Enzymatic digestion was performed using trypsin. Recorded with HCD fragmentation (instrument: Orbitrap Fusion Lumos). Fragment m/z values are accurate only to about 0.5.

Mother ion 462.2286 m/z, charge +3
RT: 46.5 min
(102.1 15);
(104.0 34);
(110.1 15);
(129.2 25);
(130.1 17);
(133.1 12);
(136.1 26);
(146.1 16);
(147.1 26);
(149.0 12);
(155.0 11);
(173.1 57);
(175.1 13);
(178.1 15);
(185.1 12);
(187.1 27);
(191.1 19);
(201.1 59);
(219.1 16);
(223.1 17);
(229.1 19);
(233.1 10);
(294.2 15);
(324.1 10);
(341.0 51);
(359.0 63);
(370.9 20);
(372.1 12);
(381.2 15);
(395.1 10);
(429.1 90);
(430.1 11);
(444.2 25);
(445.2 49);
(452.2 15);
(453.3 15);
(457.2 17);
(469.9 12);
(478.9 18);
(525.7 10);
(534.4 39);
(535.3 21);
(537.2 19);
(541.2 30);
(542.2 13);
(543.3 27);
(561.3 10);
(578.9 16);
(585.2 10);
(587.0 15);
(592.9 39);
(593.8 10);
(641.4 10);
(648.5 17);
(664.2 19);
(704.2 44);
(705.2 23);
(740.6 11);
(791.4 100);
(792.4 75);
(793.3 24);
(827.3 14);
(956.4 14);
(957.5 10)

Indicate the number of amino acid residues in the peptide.
The peptide has 11 residues.

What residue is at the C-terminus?
Lysine, i.e. K.

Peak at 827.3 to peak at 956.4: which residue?
gap=129.1; residue=glutamate (E); residue mass=129.0

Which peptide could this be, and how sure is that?
1. AEVEENQKYFK (0.99)

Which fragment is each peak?
147.1 y1; 294.2 y2; 457.2 y3; 585.2 y4; 827.3 y6; 956.4 y7; 478.9 y7(2+); 543.3 y8(2+); 592.9 y9(2+); 201.1 b2; 429.1 b4; 129.2 y1-H2O; 173.1 a2; 136.1 imm. Y; 430.1 b4 13C; 957.5 y7 13C

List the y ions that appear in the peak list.
y1, y2, y3, y4, y6, y7, y8 and y9.

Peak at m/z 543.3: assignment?
m/z 543.3 = y8(2+); the last 8 residues (EENQKYFK), charge 2+.

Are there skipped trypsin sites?
The chain stayed uncut after K8, which makes 1.